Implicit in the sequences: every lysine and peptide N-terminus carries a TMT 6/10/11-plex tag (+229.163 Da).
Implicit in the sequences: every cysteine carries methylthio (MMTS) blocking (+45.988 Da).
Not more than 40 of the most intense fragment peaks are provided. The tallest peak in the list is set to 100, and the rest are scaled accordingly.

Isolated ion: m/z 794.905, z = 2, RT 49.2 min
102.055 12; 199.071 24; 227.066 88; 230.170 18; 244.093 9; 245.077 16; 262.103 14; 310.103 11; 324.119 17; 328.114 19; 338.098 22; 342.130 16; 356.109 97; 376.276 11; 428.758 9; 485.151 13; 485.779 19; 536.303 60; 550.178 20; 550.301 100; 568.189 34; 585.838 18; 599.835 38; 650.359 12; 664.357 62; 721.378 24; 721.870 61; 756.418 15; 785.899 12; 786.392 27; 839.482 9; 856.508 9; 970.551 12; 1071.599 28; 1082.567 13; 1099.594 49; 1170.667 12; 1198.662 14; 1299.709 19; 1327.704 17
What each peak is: 262.10 is y(2) | 856.51 is b(5) | 428.76 is b(5)++ | 970.55 is b(6) | 485.78 is b(6)++ | 1099.59 is b(7) | 550.30 is b(7)++ | 1198.66 is b(8) | 599.84 is b(8)++ | 1327.70 is b(9) | 664.36 is b(9)++ | 721.38 is b(10)++ | 244.09 is y(2)-H2O | 245.08 is y(2)-NH3 | 839.48 is b(5)-NH3 | 1082.57 is b(7)-NH3 | 1071.60 is a(7) | 1170.67 is a(8) | 1299.71 is a(9) | 785.90 is prec-H2O++ | 786.39 is prec-NH3++ | 102.06 is Imm-E | 230.17 is intact tag
Match: VRELENEVENE
Reliability: 0.99
Matched intensity: 50%
Bonds covered: 6 of 10
Precursor neutral mass: 1587.795 Da
Cleavage: one end was not made by the enzyme
Order not shown by the fragments: V1-E5

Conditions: The material is from Mus musculus. Experimental condition: strain: C57BL/6J; material: quadriceps muscle; extract: TiO2 phosphopeptide enrichment (acetyl-lysine flow-through); sex: female; mixed groups: young, aged, aged + Corylin, pooled reference. The proteins underwent trypsin digestion. Mass spectrometer: Orbitrap Fusion Lumos.